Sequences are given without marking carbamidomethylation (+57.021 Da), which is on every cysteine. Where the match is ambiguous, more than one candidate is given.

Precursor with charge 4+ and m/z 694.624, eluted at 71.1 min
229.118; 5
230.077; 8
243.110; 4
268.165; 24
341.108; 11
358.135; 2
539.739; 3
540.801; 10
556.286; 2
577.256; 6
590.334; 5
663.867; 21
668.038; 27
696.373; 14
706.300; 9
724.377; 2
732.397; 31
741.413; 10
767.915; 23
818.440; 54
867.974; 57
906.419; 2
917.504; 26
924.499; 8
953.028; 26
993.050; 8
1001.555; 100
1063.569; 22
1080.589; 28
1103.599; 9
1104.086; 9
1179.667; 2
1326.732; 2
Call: GVLDNAGFPAVVTAHFVPIEGQQRPR
Est. probability: 90%
Mods: none | Elemental formula: C125H195N37O35 | Monoisotopic mass: 2774.4616 Da | Intensity explained: 87% | Bonds covered: 12 of 25 | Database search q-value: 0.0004 | Neutral mass: 2774.467 Da | Order not shown by the fragments: G1-A6, G7-F8, P18-E20, G21-R26
Identified fragments: y6+ at 741.413 | y9+ at 1080.589 | y9++ at 540.801 | y10+ at 1179.667 | y10++ at 590.334 | y11+ at 1326.732 | y11++ at 663.867 | y12++ at 732.397 | y13++ at 767.915 | y14++ at 818.440 | y15++ at 867.974 | y16++ at 917.504 | y17++ at 953.028 | y18++ at 1001.555 | y18+++ at 668.038 | y20++ at 1103.599 | y9-NH3+ at 1063.569 | LD internal at 229.118 | DN internal at 230.077 | NAG internal at 243.110 | PAV internal at 268.165 | DNAG internal at 358.135

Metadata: The sample derives from Arabidopsis thaliana. The sample: strain: Col-0; material: roots; treatment: naphthyl acetic acid; dose: 5 µM; time: 3 days after treatment (17 days growth); medium: 0.3x Murashige and Skoog, 1% sucrose, liquid; extract: anti-GFP co-immunoprecipitation of crosslinked microsomes. Proteolysis was carried out with trypsin. MS used: Q Exactive.